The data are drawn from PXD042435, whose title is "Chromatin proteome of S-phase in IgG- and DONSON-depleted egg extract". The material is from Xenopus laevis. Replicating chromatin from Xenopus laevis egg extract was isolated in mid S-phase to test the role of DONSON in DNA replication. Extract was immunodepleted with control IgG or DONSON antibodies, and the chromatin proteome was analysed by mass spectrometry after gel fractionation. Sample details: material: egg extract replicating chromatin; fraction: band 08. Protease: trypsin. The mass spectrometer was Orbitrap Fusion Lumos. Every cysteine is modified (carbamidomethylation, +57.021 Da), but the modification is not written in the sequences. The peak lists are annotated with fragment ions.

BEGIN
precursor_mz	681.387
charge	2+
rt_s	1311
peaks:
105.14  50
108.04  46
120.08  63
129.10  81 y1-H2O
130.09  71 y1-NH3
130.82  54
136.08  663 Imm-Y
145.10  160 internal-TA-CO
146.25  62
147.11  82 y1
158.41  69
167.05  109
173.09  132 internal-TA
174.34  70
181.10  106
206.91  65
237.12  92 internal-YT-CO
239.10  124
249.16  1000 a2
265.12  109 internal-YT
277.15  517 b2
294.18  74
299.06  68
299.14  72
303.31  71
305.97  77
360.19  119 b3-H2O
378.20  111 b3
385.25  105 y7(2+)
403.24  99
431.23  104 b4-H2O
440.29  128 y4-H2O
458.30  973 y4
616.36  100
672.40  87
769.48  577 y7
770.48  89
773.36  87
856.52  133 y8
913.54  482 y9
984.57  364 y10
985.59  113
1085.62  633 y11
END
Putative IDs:
* IYTAGSPTIPTLK [0.99]
Calculated monoisotopic mass: 1360.7602 Da; Share of listed intensity explained: 79%; Measured neutral mass: 1360.759 Da